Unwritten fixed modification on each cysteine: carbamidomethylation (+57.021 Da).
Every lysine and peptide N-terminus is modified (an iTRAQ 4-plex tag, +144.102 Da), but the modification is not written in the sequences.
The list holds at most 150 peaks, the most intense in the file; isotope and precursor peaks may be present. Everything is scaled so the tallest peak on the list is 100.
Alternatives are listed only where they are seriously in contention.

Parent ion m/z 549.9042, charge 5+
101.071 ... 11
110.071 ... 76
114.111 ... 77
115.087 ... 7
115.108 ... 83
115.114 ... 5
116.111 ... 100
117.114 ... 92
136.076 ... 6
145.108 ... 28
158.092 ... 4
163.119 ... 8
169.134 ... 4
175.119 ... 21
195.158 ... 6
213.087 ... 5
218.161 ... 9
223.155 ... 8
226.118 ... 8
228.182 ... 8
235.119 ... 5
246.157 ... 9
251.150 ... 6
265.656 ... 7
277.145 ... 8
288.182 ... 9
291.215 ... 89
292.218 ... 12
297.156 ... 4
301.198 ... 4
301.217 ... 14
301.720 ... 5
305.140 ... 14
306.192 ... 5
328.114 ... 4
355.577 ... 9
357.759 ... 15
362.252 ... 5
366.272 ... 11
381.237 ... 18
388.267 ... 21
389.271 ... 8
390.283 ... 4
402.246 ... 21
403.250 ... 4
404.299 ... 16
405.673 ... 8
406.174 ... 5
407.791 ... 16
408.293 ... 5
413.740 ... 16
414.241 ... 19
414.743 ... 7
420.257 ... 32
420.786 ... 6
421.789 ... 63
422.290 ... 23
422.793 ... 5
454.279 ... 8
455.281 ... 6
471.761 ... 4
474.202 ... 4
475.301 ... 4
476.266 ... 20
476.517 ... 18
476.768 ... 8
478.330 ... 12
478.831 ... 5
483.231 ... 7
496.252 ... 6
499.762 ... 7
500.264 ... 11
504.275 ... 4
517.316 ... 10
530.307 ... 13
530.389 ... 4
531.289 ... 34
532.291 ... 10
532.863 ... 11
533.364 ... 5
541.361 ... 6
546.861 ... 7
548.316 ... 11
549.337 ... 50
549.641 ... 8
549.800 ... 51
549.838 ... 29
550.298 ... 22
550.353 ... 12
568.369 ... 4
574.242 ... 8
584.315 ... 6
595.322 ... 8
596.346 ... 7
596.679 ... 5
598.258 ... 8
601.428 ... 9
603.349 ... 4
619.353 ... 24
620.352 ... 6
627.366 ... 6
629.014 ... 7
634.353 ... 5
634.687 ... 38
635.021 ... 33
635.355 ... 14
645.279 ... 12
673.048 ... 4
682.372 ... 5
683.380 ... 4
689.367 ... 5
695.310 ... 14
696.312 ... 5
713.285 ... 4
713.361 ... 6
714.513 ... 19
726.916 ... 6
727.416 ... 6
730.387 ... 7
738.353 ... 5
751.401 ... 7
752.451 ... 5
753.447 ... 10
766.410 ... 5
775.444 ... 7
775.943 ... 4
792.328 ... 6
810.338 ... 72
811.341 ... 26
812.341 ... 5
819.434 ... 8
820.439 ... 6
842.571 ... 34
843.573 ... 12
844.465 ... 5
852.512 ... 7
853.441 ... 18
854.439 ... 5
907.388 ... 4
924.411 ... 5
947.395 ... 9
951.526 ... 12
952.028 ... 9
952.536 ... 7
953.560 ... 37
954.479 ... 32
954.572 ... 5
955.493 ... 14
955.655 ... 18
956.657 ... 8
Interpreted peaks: 291.215: y1 | 420.257: y2 | 619.353: y4 | 844.465: y6 | 530.389: b2 | 601.428: b3 | 301.217: b3 2+ | 714.513: b4 | 357.759: b4 2+ | 842.571: b5 | 421.789: b5 2+ | 955.655: b6 | 478.330: b6 2+ | 546.861: b7 2+ | 596.346: b13 3+ | 951.526: b14 2+ | 634.687: b14 3+ | 402.246: y2-H2O | 530.307: y3-H2O | 531.289: y3-NH3 | 265.656: y3-H2O 2+ | 730.387: y5-NH3 | 213.087: internal PD | 223.155: internal LH-CO | 226.118: internal PQ | 235.119: internal HP | 251.150: internal LH | 297.156: internal PQA | 328.114: internal PDD | 483.231: internal PDRN | 695.310: internal PDRNPD | 101.071: imm. Q | 110.071: imm. H | 145.108: intact tag | 114.111: reporter | 115.108: reporter | 115.114: reporter | 116.111: reporter | 117.114: reporter | 292.218: y1 13C | 301.720: b3 2+ 13C | 403.250: y2-H2O 13C | 422.290: b5 2+ 13C | 422.793: b5 2+ 13C2 | 478.831: b6 2+ 13C | 532.291: y3-NH3 13C | 596.679: b13 3+ 13C | 620.352: y4 13C | 635.021: b14 3+ 13C | 635.355: b14 3+ 13C2 | 696.312: internal PDRNPD 13C | 843.573: b5 13C | 952.028: b14 2+ 13C | 952.536: b14 2+ 13C2 | 956.657: b6 13C
Best hit: KLALQLHPDRNPDDPQAQEK
Conf.: near certain
PTMs: only the fixed ones; Formula: C111[13C]9H197N34[15N]3O36; Calculated mass: 2744.4935 Da; Precursor error: -3.2 ppm; Matched intensity: 54%; Cleavages seen: 11 of 19; From protein: DnaJ homolog subfamily B member 11 (Dnajb11, Q99KV1); Protein's organism: Mus musculus; Order taken from the database: K1-L2, P8-D13, P15-Q16, A17-Q18

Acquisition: This one is from Mus musculus. Sample conditions: material: sperm; itraq mix: Cmtm4 knockout and wild type. Digestion enzyme: trypsin. Analysis was carried out on Q Exactive.